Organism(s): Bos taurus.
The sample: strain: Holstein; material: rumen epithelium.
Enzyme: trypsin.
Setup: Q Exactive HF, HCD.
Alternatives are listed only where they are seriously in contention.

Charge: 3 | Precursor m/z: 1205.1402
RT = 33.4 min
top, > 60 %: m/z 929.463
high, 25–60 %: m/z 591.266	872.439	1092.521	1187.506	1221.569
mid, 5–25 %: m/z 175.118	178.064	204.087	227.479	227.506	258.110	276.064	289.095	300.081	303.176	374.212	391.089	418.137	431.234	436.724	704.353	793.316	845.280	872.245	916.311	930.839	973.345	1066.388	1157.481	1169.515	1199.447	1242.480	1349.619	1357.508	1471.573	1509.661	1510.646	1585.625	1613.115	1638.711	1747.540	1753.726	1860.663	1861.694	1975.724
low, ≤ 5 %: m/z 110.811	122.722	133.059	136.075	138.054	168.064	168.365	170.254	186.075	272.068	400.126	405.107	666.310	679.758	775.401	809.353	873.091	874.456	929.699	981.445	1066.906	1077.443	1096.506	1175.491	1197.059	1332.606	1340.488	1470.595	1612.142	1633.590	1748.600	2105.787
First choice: DC(cam)DPGYHAGPEGTC(cam)DDIDEC(cam)QEYGPAIC(cam)GAQR
ID confidence: very high, 99%
PTMs: carbamidomethylation on C2, carbamidomethylation on C14, carbamidomethylation on C20 and carbamidomethylation on C28 | Bonds covered: 22 of 31 | Protein match: Latent-transforming growth factor beta-binding protein 4 (LTBP4, G3MZT8) | Location: 987-1018 | Order not fixed by the main ion series: D1-C2, P4-H7, P10-E11, G12-T13, C14-I17
Identified fragments:
Imm-Y: 136.075
y(1): 175.118
internal QE: 258.110
b(2): 276.064
internal C(cam)Q: 289.095
y(2): 303.176
y(3): 374.212
b(3): 391.089
internal EC(cam)Q-H2O: 400.126
internal DEC(cam): 405.107
internal EC(cam)Q: 418.137
y(4): 431.234
y(8)^2: 436.724
y(5): 591.266
y(12)-H2O^2: 666.310
y(6): 704.353
y(7): 775.401
b(7): 845.280
y(8): 872.439
b(8): 916.311
y(9): 929.463
b(17)^2: 930.839
b(9): 973.345
y(10): 1092.521
b(11): 1199.447
y(11): 1221.569
y(12)-NH3: 1332.606
y(12): 1349.619
b(13): 1357.508
y(13): 1509.661
y(29)^2: 1612.142
y(14): 1638.711
y(15): 1753.726
b(17): 1860.663
b(18): 1975.724